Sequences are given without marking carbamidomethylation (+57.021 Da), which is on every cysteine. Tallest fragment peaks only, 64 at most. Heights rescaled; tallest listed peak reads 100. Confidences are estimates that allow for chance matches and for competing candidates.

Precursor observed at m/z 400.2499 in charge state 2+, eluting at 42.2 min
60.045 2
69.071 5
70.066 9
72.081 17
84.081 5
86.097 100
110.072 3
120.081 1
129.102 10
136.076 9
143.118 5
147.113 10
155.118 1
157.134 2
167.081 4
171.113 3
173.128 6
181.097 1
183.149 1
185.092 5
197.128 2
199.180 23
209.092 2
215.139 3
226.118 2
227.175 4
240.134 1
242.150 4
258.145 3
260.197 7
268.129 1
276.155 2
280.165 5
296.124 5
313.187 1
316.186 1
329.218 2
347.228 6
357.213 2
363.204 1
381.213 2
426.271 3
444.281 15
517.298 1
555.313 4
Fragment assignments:
* 147.113 = y1 +K
* 260.197 = y2 +I
* 347.228 = y3 +S
* 444.281 = y4 +P
* 129.102 = y1-H2O
* 329.218 = y3-H2O
* 426.271 = y4-H2O
* 215.139 = a2
* 167.081 = internal PS-H2O
* 185.092 = internal PS
* 199.180 = internal LL-CO
* 227.175 = internal LL
* 60.045 = S immonium
* 70.066 = P immonium
* 84.081 = K-NH3 immonium
* 86.097 = L/I immonium
Call: ELLPSIK (0.65)
Precursor neutral mass: 798.485 Da

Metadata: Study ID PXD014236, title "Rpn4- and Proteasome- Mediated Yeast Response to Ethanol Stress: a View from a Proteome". The sample analysed here came from Saccharomyces cerevisiae. Sample details: medium: YPD. The protease used was trypsin. Spectra were acquired on Q Exactive HF.